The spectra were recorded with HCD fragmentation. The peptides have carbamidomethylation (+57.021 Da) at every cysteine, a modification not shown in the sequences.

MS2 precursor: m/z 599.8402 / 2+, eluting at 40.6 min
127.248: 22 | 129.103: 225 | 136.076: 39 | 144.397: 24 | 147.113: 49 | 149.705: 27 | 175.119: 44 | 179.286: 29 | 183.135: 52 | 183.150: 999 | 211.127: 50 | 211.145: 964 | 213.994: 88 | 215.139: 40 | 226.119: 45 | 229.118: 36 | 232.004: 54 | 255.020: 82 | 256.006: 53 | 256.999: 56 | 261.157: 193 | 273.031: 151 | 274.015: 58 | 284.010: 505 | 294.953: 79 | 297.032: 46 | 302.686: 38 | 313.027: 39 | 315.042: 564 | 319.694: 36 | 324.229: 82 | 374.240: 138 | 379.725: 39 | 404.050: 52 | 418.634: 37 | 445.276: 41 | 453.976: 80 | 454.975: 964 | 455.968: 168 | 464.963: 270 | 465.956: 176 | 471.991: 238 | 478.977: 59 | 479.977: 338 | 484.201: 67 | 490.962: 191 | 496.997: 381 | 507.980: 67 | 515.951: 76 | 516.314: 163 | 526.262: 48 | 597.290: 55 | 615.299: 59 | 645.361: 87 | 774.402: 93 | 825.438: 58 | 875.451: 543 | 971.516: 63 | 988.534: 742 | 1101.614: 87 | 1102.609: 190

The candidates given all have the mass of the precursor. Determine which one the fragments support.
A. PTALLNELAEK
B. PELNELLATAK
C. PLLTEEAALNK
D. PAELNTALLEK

C fits best.

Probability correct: 0.99
What each peak is: {"129.103": "y1-H2O+", "147.113": "y1+", "183.150": "a2+", "211.145": "b2+", "215.139": "internal LT", "261.157": "y2+", "324.229": "b3+", "374.240": "y3+", "445.276": "y4+", "516.314": "y5+", "645.361": "y6+", "774.402": "y7+", "825.438": "b8+", "875.451": "y8+", "971.516": "y9-NH3+", "988.534": "y9+", "1101.614": "y10+"}